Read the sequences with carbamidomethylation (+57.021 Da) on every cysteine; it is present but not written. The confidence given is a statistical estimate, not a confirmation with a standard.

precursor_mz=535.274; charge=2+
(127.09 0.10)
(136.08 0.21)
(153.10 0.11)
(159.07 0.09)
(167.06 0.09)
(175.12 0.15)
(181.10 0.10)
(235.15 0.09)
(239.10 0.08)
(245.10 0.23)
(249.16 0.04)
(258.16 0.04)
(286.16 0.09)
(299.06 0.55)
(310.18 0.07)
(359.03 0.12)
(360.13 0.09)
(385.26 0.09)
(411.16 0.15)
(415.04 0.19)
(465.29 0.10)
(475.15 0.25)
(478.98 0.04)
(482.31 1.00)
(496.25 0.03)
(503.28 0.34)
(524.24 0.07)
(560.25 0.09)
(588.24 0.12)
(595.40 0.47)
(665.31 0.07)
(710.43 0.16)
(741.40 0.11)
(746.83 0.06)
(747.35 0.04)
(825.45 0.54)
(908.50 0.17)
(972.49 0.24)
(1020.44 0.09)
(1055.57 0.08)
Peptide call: PM[Oxidation]DDIPPLR
Est. probability: 99%
Other possibilities: n/a
Molecular formula: C46H76N12O15S
Calculated monoisotopic mass: 1068.5274 Da
Bond coverage: 7 of 8
From protein: Mucin-15 (MUC15, Q8N387)
Taxon: Homo sapiens
Measured neutral mass: 1068.533 Da
Residues the ladder does not order: P7-L8
Peak labels: y4 (482.31) | y7 (825.45) | y5 (595.40) | precursor-CH4SO²⁺ (503.28) | b4 (475.15) | y8 (972.49) | b2 (245.10) | y6 (710.43) | y1 (175.12) | b4-CH4SO (411.16) | b5 (588.24) | y4-NH3 (465.29) | b2-CH4SO (181.10) | y3 (385.26) | b3 (360.13) | b5-CH4SO (524.24)

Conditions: Sample from Homo sapiens. How were the ions fragmented? By HCD.